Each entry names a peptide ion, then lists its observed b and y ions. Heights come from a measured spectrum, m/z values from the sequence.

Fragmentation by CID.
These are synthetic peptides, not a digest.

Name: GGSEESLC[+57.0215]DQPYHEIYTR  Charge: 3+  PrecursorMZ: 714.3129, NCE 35
<peak mz="331.125" i="3"/> = b4; <peak mz="409.711" i="2"/> = y6++; <peak mz="439.230" i="4"/> = y3; <peak mz="460.167" i="5"/> = b5
<peak mz="491.243" i="1"/> = y7++; <peak mz="539.769" i="37"/> = y8++; <peak mz="547.199" i="3"/> = b6; <peak mz="552.314" i="2"/> = y4
<peak mz="603.799" i="8"/> = y9++; <peak mz="660.284" i="7"/> = b7; <peak mz="661.312" i="27"/> = y10++; <peak mz="681.357" i="3"/> = y5
<peak mz="741.328" i="72"/> = y11++; <peak mz="795.312" i="1"/> = b14++; <peak mz="797.870" i="41"/> = y12++; <peak mz="818.416" i="2"/> = y6
<peak mz="820.314" i="2"/> = b8; <peak mz="841.386" i="100"/> = y13++; <peak mz="905.907" i="69"/> = y14++; <peak mz="935.341" i="5"/> = b9
<peak mz="970.428" i="18"/> = y15++; <peak mz="1013.944" i="3"/> = y16++; <peak mz="1063.400" i="5"/> = b10; <peak mz="1078.532" i="2"/> = y8

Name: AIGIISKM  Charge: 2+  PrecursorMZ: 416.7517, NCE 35
<peak mz="150.058" i="15"/> = y1; <peak mz="185.128" i="53"/> = b2; <peak mz="242.150" i="7"/> = b3; <peak mz="278.153" i="5"/> = y2
<peak mz="324.691" i="2"/> = y6++; <peak mz="342.226" i="7"/> = b7++; <peak mz="355.234" i="37"/> = b4; <peak mz="365.185" i="15"/> = y3
<peak mz="381.233" i="2"/> = y7++; <peak mz="468.318" i="12"/> = b5; <peak mz="478.269" i="62"/> = y4; <peak mz="555.350" i="5"/> = b6
<peak mz="591.353" i="5"/> = y5; <peak mz="648.375" i="100"/> = y6; <peak mz="683.445" i="39"/> = b7

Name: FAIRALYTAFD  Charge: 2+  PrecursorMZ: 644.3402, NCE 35
<peak mz="219.113" i="4"/> = b2; <peak mz="281.113" i="31"/> = y2; <peak mz="332.197" i="1"/> = b3; <peak mz="352.150" i="6"/> = y3
<peak mz="453.198" i="21"/> = y4; <peak mz="468.769" i="3"/> = b8++; <peak mz="488.298" i="5"/> = b4; <peak mz="504.287" i="33"/> = b9++
<peak mz="535.287" i="2"/> = y9++; <peak mz="559.335" i="5"/> = b5; <peak mz="570.806" i="2"/> = y10++; <peak mz="577.821" i="100"/> = b10++
<peak mz="616.261" i="46"/> = y5; <peak mz="672.419" i="38"/> = b6; <peak mz="729.345" i="4"/> = y6; <peak mz="800.383" i="3"/> = y7
<peak mz="835.482" i="45"/> = b7; <peak mz="936.530" i="22"/> = b8; <peak mz="956.484" i="4"/> = y8; <peak mz="1007.567" i="79"/> = b9
<peak mz="1069.568" i="4"/> = y9